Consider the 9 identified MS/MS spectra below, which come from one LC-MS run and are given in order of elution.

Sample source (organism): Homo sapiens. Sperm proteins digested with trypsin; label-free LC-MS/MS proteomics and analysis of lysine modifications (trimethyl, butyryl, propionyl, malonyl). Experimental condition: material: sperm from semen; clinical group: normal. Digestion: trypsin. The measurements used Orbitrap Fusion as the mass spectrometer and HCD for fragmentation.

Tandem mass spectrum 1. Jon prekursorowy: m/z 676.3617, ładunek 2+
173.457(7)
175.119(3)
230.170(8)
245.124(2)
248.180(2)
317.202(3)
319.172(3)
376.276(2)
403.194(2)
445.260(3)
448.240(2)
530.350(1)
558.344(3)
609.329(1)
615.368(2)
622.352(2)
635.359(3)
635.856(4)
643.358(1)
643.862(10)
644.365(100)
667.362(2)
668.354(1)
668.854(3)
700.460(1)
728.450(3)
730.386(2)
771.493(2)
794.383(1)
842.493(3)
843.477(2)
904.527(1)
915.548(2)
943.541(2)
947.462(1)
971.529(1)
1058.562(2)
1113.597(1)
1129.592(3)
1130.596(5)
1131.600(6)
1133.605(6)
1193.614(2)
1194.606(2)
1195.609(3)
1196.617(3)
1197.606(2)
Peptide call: [TMT6plex]-SQIGLNTM[Oxidation]SR
Probability correct: 90%
Observed mass: 1350.709 Da
Peak labels: 644.365 precursor-CH4SO^2; 230.170 whole tag; 175.119 y1; 842.493 b6; 728.450 b5; 558.344 b3; 445.260 b2; 317.202 b1; 730.386 y7-CH4SO; 667.362 precursor-H2O^2; 615.368 b4; 943.541 b7; 245.124 y2-NH3; 915.548 a7; 530.350 a3; 971.529 y9-CH4SO; 700.460 a5; 794.383 y7

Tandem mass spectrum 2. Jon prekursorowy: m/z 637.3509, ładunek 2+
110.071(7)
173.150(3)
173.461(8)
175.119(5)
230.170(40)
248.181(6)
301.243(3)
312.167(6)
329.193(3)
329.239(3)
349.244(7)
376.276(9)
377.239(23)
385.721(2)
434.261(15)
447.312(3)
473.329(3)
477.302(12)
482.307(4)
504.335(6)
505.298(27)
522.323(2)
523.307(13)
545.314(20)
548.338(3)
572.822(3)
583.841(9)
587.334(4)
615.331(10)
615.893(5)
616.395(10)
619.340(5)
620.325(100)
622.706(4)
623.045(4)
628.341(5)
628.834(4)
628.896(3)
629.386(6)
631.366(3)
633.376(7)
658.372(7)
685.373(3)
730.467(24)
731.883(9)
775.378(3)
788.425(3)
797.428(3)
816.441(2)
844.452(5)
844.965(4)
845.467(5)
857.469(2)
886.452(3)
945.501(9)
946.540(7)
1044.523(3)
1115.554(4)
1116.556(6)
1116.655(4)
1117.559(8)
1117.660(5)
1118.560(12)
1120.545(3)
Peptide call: [TMT6plex]-GTAQAWTPGR
Probability correct: 90%
Observed mass: 1272.687 Da
Peak labels: 230.170 whole tag; 945.501 b7; 658.372 b5; 312.167 y3-NH3; 175.119 y1; 628.341 precursor-H2O^2; 844.452 b6; 628.834 precursor-NH3^2; 587.334 b4; 329.193 y3; 886.452 y8

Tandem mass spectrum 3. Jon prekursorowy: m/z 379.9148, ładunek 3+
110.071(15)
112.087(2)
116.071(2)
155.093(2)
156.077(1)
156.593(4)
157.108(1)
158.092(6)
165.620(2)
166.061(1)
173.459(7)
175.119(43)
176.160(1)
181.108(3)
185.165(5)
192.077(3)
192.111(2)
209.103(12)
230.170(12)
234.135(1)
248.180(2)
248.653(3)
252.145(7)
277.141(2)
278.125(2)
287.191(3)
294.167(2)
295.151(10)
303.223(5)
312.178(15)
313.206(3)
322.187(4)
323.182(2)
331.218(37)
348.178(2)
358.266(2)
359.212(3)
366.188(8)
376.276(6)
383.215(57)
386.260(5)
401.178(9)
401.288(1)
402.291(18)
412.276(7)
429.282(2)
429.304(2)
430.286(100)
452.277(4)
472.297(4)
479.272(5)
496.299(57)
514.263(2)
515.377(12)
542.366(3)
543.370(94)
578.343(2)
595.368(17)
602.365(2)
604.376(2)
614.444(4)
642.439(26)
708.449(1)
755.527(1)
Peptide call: [TMT6plex]-TVLVIAHR
Probability correct: 99%
Observed mass: 1136.723 Da
Peak labels: 430.286 b2; 543.370 b3; 383.215 y3; 496.299 y4; 175.119 y1; 331.218 b1; 642.439 b4; 402.291 a2; 595.368 y5; 312.178 y2; 110.071 imm H; 230.170 whole tag; 515.377 a3; 209.103 int AH; 295.151 y2-NH3; 366.188 y3-NH3; 412.276 b2-H2O; 158.092 y1-NH3; 303.223 a1; 479.272 y4-NH3; 614.444 a4; 156.593 y2^2; 322.187 int IAH; 181.108 int AH-CO; 248.653 y4^2; 192.111 y3^2; 294.167 y2-H2O; 112.087 imm R-NH3; 578.343 y5-NH3; 157.108 y1-H2O; 708.449 y6; 755.527 b5

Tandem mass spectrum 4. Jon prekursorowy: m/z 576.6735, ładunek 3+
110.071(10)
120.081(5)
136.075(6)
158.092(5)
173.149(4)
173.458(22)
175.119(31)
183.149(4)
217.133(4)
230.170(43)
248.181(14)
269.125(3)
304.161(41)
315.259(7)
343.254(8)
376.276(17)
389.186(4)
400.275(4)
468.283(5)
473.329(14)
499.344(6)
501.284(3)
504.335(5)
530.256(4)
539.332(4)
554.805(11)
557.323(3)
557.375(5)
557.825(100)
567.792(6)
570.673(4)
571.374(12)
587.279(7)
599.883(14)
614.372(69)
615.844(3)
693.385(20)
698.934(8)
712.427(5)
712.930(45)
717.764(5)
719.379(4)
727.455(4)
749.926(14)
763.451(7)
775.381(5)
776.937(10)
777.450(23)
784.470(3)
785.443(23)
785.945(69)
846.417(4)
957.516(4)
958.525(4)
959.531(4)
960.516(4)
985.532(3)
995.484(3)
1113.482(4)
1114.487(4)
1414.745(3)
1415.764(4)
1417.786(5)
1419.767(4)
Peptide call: [TMT6plex]-LGVDIGK[TMT6plex]GPEER
Probability correct: 99%
Observed mass: 1726.999 Da
Peak labels: 557.825 y8^2; 614.372 b4; 712.930 b10^2; 230.170 whole tag; 304.161 y2; 175.119 y1; 777.450 b11^2; 693.385 y11^2; 599.883 b8^2; 571.374 b7^2; 343.254 b1; 315.259 a1; 587.279 y5; 499.344 b3; 158.092 y1-NH3; 570.673 precursor-H2O^3; 530.256 y4; 400.275 b2; 727.455 b5; 784.470 b6; 501.284 y7^2

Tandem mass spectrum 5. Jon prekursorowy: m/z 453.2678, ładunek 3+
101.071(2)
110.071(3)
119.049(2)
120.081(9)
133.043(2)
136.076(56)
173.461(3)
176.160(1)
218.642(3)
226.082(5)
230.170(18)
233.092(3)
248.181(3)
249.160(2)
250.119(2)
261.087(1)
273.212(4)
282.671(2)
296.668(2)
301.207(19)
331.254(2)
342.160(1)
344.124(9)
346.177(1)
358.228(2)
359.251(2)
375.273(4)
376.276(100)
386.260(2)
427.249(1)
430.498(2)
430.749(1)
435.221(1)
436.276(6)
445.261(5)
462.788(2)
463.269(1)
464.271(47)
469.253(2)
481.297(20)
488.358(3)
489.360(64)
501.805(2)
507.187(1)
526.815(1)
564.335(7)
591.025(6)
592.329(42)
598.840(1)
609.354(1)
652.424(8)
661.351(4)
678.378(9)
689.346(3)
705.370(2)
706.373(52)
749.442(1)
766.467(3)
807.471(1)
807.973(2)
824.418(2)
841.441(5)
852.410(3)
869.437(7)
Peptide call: [TMT6plex]-AYQNYIK[TMT6plex]
Probability correct: 99%
Observed mass: 1356.782 Da
Peak labels: 376.276 y1; 489.360 y2; 136.076 imm Y; 706.373 b4; 464.271 b2; 592.329 b3; 301.207 b1; 230.170 whole tag; 678.378 a4; 652.424 y3; 564.335 a3; 869.437 b5; 436.276 a2; 841.441 a5; 273.212 a1; 689.346 b4-NH3; 852.410 b5-NH3; 766.467 y4; 101.071 imm Q; 359.251 y1-NH3; 749.442 y4-NH3

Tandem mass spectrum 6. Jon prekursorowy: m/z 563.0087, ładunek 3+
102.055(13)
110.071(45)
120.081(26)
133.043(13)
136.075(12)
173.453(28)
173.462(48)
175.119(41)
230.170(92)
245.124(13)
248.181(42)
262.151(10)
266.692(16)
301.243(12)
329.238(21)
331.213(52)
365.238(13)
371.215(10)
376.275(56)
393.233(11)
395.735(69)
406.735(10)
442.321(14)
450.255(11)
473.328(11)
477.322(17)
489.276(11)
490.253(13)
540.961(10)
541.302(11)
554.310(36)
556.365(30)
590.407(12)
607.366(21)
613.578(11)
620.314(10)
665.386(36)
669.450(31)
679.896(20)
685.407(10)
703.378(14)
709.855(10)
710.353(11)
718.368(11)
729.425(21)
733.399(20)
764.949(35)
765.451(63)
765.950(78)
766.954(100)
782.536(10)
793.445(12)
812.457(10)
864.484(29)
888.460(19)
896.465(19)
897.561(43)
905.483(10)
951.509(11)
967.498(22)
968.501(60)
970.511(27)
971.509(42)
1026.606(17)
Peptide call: [TMT6plex]-VINLIDEERK[TMT6plex]
Probability correct: 99%
Observed mass: 1686.004 Da
Peak labels: 230.170 whole tag; 395.735 y4^2; 376.275 y1; 331.213 y3^2; 897.561 b6; 669.450 b4; 556.365 b3; 329.238 b1; 679.896 y9^2; 888.460 y5-NH3; 1026.606 b7; 266.692 y2^2; 442.321 b2; 102.055 imm E; 301.243 a1; 782.536 b5; 905.483 y5

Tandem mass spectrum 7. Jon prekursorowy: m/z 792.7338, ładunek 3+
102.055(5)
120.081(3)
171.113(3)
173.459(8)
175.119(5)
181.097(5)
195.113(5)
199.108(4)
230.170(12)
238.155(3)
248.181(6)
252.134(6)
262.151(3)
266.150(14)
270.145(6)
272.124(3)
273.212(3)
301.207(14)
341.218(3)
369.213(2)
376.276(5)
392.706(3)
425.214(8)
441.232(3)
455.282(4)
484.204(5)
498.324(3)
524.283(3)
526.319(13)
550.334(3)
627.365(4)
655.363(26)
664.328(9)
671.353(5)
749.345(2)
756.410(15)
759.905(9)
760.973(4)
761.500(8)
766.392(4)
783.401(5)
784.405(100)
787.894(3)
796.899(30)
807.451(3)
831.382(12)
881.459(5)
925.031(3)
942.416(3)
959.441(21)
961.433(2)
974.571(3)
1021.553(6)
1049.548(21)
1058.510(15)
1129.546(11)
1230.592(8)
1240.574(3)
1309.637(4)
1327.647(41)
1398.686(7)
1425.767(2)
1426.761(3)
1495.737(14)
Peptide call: [TMT6plex]-APGAEEPPAPTAVQC[Carbamidomethyl]FVYSR
Probability correct: 99%
Observed mass: 2375.180 Da
Peak labels: 784.405 b6; 1327.647 y11; 796.899 y14^2; 655.363 b5; 959.441 y7; 1049.548 b9; 1058.510 y8; 756.410 a6; 1495.737 y13; 266.150 int PPA; 301.207 b1; 526.319 b4; 831.382 y6; 230.170 whole tag; 1129.546 y9; 664.328 y11^2; 425.214 y3; 1230.592 y10; 1398.686 y12; 1021.553 a9; 270.145 int APT; 252.134 int APT-H2O; 195.113 int PP; 881.459 b7; 671.353 y5; 175.119 y1; 181.097 int PT-H2O; 484.204 int PGAEE; 102.055 imm E; 199.108 int PT; 1309.637 y11-H2O; 627.365 a5; 455.282 b3; 766.392 b6-H2O; 524.283 y4; 120.081 imm F; 171.113 int AV; 942.416 y7-NH3; 273.212 a1; 498.324 a4; 262.151 y2; 787.894 y14-H2O^2; 369.213 int PTAV

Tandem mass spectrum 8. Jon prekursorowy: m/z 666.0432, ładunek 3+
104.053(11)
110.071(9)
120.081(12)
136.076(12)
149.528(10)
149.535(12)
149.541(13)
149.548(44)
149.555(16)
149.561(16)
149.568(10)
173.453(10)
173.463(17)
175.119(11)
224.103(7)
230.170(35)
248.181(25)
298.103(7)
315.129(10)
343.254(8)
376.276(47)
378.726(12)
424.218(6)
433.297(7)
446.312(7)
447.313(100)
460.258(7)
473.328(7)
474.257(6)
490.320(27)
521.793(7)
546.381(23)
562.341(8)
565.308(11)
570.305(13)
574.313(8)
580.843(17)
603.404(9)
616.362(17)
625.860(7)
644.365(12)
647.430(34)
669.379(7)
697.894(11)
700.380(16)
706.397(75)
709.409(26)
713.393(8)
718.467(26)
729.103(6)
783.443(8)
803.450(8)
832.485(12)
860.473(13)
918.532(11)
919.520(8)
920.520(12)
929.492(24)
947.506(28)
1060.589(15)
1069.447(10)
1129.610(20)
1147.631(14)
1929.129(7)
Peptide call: [TMT6plex]-IFSEPGSLSMATVAK[TMT6plex]
Probability correct: 99%
Observed mass: 1995.108 Da
Peak labels: 447.313 y2; 706.397 b4; 376.276 y1; 230.170 whole tag; 647.430 y4; 947.506 b7; 490.320 b2; 718.467 y5; 929.492 b7-H2O; 546.381 y3; 1129.610 b9-H2O; 1060.589 b8; 1147.631 b9; 860.473 b6; 120.081 imm F; 832.485 y6-NH3; 918.532 y7-H2O; 104.053 imm M; 803.450 b5; 919.520 y7-NH3; 343.254 b1; 460.258 y7-NH3^2

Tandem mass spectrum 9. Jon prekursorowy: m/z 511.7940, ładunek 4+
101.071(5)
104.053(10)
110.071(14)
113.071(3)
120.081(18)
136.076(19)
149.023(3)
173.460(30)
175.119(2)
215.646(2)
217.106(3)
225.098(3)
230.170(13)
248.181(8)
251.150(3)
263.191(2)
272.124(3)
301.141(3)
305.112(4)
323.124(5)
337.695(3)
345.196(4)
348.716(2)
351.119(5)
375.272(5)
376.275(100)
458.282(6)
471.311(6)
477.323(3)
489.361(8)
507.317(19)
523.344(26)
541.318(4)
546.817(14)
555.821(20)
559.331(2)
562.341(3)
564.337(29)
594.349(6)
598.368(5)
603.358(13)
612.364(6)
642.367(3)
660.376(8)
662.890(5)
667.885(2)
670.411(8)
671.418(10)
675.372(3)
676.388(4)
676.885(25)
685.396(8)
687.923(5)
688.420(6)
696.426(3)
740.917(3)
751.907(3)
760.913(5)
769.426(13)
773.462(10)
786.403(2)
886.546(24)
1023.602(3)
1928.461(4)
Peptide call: [TMT6plex]-DITTLLHSLEQGMK[TMT6plex]
Probability correct: 99%
Observed mass: 2043.147 Da
Peak labels: 376.275 y1; 564.337 y3; 676.885 b10^2; 886.546 b6; 555.821 b8^2; 507.317 y2; 546.817 b8-H2O^2; 110.071 imm H; 769.426 b12^2; 230.170 whole tag; 603.358 b9-H2O^2; 104.053 imm M; 773.462 b5; 660.376 b4; 612.364 b9^2; 458.282 b2; 760.913 b12-NH3^2; 101.071 imm Q; 541.318 b3-H2O; 345.196 b1; 251.150 int LH; 675.372 y4-NH3; 225.098 int HS; 1023.602 b7; 642.367 b4-H2O; 740.917 b11^2; 559.331 b3; 667.885 b10-H2O^2